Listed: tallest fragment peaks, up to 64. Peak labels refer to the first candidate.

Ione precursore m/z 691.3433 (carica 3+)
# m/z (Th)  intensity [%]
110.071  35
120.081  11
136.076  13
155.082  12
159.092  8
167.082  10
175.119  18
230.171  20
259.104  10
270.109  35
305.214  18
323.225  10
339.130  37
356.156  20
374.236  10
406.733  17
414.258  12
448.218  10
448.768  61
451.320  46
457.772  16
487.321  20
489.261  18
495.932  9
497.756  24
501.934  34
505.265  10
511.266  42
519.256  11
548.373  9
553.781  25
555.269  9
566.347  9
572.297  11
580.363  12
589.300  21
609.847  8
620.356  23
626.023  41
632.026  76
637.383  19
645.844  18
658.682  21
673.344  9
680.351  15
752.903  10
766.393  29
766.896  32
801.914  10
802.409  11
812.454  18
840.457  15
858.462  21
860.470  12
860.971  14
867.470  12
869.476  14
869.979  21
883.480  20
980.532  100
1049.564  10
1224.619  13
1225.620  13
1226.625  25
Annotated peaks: 175.119 (y1), 572.297 (y4), 673.344 (y5), 883.480 (y7), 980.532 (y8), 555.269 (y4-NH3), 1049.564 (y9-H3PO4), 487.321 (b2-H3PO4), 414.258 (b5-H3PO4^2), 497.756 (b6-H3PO4^2), 658.682 (p-H3PO4^3), 159.092 (imm W), 305.214 (tag ion)
Possible sequences:
1) (+304.21)-S(+79.97)LPSRS(+79.97)PPITPNWR (very likely)
2) (+304.21)-SLPS(+79.97)RS(+79.97)PPITPNWR (long shot)
Elemental formula: C80[13C]7H141N23[15N]2O29P2
Precursor mass error: +5.0 ppm
Explained intensity: 21%
Protein: Tyrosine-protein phosphatase non-receptor type 3 (PTPN3, P26045)
Stretches of unproven order: S1-S6, P8-I9, P11-W13

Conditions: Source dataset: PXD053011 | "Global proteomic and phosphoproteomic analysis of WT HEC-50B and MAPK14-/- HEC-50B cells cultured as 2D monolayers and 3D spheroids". Sample origin: Homo sapiens. Conditions of this sample: strain: HEC-50B; material: cells; time: 12 days culture; extract: phosphopeptides (Fe-NTA enrichment); mixed conditions: wild type and MAPK14 knockout, 2D monolayer and 3D spheroid; fraction: 3. Protein cleavage by trypsin. Setup: Orbitrap Exploris 480, HCD.